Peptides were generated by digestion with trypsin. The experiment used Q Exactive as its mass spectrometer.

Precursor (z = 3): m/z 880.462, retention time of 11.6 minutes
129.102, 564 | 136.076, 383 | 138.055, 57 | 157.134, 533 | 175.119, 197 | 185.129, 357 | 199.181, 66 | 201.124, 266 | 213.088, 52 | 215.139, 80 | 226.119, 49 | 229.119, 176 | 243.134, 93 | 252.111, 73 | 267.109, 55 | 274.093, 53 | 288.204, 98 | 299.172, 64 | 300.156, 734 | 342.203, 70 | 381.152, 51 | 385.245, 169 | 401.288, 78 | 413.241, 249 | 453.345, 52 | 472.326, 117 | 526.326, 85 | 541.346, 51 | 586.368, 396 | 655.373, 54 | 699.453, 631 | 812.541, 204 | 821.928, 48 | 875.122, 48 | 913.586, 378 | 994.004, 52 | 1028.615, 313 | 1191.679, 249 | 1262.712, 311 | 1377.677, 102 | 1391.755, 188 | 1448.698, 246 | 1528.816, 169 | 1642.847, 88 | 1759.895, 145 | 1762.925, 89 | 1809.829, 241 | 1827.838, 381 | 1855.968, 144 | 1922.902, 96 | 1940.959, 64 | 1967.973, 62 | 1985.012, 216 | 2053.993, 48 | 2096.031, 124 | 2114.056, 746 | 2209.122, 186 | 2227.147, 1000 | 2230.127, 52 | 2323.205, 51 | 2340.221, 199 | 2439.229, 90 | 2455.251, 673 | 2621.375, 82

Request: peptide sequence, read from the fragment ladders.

Neutral precursor mass: 2638.364 Da, from m/z 880.462 at charge 3+.

y ladder as read from the C-terminus, with water plus a proton (19.018) as the base:
y1 175.119: +156.101 = R
y2 288.204: +113.085 = L/I
y3 401.288: +113.084 = L/I
y4 472.326: +71.038 = A
y5 586.368: +114.042 = N
y6 699.453: +113.085 = L/I
y7 812.541: +113.088 = L/I
y8 913.586: +101.045 = T
y9 1028.615: +115.029 = D
y10 1191.679: +163.064 = Y
y11 1262.712: +71.033 = A
y12 1391.755: +129.043 = E
y13 1528.816: +137.061 = H
y14 1642.847: +114.031 = N
y16 1855.968: +213.121 = a mass that would fit G + R, or N + V
y17 1985.012: +129.044 = E
y18 2114.056: +129.044 = E
y19 2227.147: +113.091 = L/I
y20 2340.221: +113.074 = L/I
y21 2455.251: +115.030 = D
Going from the last y ion to the whole peptide (MH+): 184.12 = a mass that would fit A + L/I

Take a proton (1.007) as the start and read the b series from the N-terminus:
b2 185.129: +184.122 = a mass that would fit A + L/I
b3 300.156: +115.027 = D
b4 413.241: +113.085 = L/I
b5 526.326: +113.085 = L/I
b6 655.373: +129.047 = E
b 1377.677: +722.304 = a gap, not read here
b 1448.698: +71.021 = A
b 1827.838: +379.140 = a gap, not read here

So far the sequence reads {184.122}DLLEE{213.121}NHEAYDTLLNALLR, with masses in place of the unread parts. I and L are not distinguished.

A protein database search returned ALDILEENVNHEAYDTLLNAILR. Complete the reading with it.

184.122 = AL (calculated 184.121)
213.121 = NV (calculated 213.111)
Total: 2638.360 Da calculated, 2638.364 Da from the precursor.

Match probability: 99%
Assignments: y19 = 2227.147; y18 = 2114.056; b3 = 300.156; y21 = 2455.251; y6 = 699.453; a2 = 157.134; y5 = 586.368; imm(Y) = 136.076; b16 = 1827.838; y8 = 913.586; b2 = 185.129; y9 = 1028.615; y11 = 1262.712; internal LD-CO = 201.124; b4 = 413.241; y10 = 1191.679; b13 = 1448.698; b16-H2O = 1809.829; y17 = 1985.012; y7 = 812.541; y20 = 2340.221; y1 = 175.119; y12 = 1391.755; y19-H2O = 2209.122; internal LD = 229.119; a4 = 385.245; y13 = 1528.816; y16 = 1855.968; y18-H2O = 2096.031; y4 = 472.326; b12 = 1377.677; y2 = 288.204; b17-H2O = 1922.902; internal LE = 243.134; y14 = 1642.847; b5 = 526.326; internal TL = 215.139; y3 = 401.288; internal NH = 252.111; internal LDI = 342.203; internal LNA = 299.172; y17-NH3 = 1967.973; internal HE = 267.109; b6 = 655.373; y20-NH3 = 2323.205; internal NHE = 381.152; y14^2 = 821.928